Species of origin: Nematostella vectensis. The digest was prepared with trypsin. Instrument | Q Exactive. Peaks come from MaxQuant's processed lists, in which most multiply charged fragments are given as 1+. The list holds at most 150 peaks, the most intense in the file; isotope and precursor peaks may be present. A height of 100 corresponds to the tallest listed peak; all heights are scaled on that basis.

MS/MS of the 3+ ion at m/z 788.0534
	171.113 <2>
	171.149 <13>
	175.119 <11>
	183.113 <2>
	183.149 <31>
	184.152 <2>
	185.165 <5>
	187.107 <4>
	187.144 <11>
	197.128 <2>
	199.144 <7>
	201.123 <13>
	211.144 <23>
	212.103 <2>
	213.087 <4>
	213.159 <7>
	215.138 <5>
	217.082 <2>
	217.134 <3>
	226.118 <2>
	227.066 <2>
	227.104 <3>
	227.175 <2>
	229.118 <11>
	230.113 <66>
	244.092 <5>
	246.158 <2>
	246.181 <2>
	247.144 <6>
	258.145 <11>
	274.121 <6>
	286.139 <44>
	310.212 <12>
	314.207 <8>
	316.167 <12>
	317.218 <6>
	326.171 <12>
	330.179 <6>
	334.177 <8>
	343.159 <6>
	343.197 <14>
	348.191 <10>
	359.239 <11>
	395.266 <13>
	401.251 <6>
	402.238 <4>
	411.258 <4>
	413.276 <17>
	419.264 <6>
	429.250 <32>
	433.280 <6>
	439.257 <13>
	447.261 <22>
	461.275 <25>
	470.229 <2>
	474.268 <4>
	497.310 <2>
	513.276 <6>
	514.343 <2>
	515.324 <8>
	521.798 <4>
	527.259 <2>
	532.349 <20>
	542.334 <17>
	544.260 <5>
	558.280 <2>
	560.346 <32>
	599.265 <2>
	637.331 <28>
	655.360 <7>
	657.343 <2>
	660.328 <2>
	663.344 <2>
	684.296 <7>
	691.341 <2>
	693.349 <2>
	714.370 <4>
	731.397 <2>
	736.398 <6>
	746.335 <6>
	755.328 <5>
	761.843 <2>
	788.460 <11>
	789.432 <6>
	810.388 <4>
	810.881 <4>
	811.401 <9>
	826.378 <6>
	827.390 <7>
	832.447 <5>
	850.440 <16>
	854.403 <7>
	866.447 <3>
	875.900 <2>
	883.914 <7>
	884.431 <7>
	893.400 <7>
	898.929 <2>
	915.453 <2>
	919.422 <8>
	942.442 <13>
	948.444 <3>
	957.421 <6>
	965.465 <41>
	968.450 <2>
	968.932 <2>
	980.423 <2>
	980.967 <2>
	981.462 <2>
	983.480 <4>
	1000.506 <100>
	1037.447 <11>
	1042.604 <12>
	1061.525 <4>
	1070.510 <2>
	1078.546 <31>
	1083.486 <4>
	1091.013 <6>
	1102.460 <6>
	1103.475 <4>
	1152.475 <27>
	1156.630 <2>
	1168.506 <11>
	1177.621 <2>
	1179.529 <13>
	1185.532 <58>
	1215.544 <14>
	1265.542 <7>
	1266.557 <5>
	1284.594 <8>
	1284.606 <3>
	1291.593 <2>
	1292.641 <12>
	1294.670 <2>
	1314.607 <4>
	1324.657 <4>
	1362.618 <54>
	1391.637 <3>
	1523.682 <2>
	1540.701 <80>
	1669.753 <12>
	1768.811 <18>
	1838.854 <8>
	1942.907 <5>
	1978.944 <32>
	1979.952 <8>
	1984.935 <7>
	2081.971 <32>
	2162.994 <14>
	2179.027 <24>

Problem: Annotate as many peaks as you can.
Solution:
mz,ion
175.119,y1
246.158,y2
359.239,y3
474.268,y4
637.331,y5
736.398,y6
850.440,y7
965.465,y8
1078.546,y9
1177.621,y10
1292.641,y11
229.118,b2
513.276,b4
811.401,b7
942.442,b8
1070.510,b9
1185.532,b10
1284.594,b11
948.444,y8-NH3
1061.525,y9-NH3
1168.506,b10-NH3
854.403,b15-H2O^2
201.123,a2
343.159,int QDV

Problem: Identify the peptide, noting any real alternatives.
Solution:
1) VEQRPSNMQDVIDNVYDLAR, probability 99%

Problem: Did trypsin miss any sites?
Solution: No.

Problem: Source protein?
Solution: SAM domain-containing protein (NEMVEDRAFT_v1g202754, A7RVI0), residues 96 to 115.

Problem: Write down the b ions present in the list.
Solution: b2, b4, b7, b8, b9, b10 and b11.

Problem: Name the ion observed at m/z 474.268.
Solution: The ion at m/z 474.268 is y4, corresponding to the last 4 residues (DLAR), charge 1+.